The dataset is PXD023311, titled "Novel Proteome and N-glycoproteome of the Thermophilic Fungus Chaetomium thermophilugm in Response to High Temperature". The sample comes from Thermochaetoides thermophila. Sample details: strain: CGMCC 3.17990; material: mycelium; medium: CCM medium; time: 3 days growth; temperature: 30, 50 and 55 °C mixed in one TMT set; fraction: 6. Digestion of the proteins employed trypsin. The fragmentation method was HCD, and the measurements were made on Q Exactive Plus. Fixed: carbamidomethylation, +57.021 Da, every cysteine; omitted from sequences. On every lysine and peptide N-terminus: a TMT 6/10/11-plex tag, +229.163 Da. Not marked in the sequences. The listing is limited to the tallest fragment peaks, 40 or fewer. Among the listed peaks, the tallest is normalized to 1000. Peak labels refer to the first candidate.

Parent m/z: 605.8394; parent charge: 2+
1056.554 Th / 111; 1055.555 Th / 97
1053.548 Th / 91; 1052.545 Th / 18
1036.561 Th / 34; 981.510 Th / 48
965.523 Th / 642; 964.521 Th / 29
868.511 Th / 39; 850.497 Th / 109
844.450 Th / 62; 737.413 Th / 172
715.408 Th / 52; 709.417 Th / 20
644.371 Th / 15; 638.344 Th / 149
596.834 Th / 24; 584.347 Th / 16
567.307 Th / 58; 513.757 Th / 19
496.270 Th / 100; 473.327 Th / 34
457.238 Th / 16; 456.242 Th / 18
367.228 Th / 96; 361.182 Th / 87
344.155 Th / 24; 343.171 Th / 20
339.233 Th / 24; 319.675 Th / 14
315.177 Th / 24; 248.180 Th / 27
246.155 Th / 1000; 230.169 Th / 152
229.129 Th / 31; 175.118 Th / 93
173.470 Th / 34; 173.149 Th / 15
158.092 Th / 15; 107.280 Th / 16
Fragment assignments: y1 at 175.118, y2 at 246.155, y3 at 361.182, y6 at 644.371, y7 at 715.408, y8 at 844.450, b1 at 367.228, b2 at 496.270, b3 at 567.307, b4 at 638.344, b4++ at 319.675, b5 at 737.413, b6 at 850.497, b7 at 965.523, b8 at 1036.561, y1-NH3 at 158.092, y2-NH3 at 229.129, y3-H2O at 343.171, y3-NH3 at 344.155, y4-NH3 at 457.238, a1 at 339.233, a5 at 709.417, parent-H2O++ at 596.834, tag ion at 230.169
Proposed peptides:
* HEAAVLN[+0.9840]AR | 99%
Mods: deamidation on N7; Chemical formula: C49[13C]4H88N15[15N]O16; From protein: NADH-ubiquinone oxidoreductase 78 kDa subunit, mitochondrial (CTHT_0005960, G0RYA1); Location: 424-432